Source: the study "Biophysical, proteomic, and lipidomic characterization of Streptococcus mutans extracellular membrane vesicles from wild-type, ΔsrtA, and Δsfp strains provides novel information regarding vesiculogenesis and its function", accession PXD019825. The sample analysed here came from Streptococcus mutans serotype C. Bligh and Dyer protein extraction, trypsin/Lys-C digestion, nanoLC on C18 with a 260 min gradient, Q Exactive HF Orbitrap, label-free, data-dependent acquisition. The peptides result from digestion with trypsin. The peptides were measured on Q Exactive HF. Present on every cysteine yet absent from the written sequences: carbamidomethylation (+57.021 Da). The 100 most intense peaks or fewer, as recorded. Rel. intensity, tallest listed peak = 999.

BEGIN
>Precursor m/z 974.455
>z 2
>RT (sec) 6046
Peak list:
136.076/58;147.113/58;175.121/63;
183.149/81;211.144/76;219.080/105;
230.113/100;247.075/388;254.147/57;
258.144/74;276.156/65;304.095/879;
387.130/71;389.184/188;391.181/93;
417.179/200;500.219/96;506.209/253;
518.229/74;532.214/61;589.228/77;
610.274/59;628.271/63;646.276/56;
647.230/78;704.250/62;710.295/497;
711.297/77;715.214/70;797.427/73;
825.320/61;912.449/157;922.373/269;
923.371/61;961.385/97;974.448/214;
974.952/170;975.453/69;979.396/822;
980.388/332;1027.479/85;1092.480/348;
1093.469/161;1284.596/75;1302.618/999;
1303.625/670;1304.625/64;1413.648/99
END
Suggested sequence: DMGLTQPILGPDGFN(+0.98)DEK
Reliability: near certain, 99%
Not ruled out: none in contention
PTMs: deamidation on N15
Chemical formula: C84H130N20O31S
Calculated mass: 1946.8932 Da
Intensity explained: 84%
Backbone bonds with an ion: 14 of 17
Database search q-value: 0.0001
Protein: ABC transporter substrate-binding protein (IGS65_000420, A0AAX1K2I9)
Protein positions: 254-271
Peak identities: y1 = 147.113, y2 = 276.156, y3 = 391.181, y4 = 506.209, y6 = 710.295, y7 = 825.320, y8 = 922.373, y9 = 979.396, y10 = 1092.480, y12 = 1302.618, b2 = 247.075, b3 = 304.095, b4 = 417.179, b5 = 518.229, b6 = 646.276, y2-H2O = 258.144, y9-H2O = 961.385, y12-H2O = 1284.596, y13-NH3 = 1413.648, b5-H2O = 500.219, b6-H2O = 628.271, a2 = 219.080, a4 = 389.184, precursor²⁺ = 974.448, PI-CO internal = 183.149, PI internal = 211.144, TQ internal = 230.113, PDGFN(+0.98)D internal = 647.230, y6 13C = 711.297, y8 13C = 923.371, precursor²⁺ 13C = 974.952, precursor²⁺ 13C2 = 975.453, y12 13C = 1303.625, y12 13C2 = 1304.625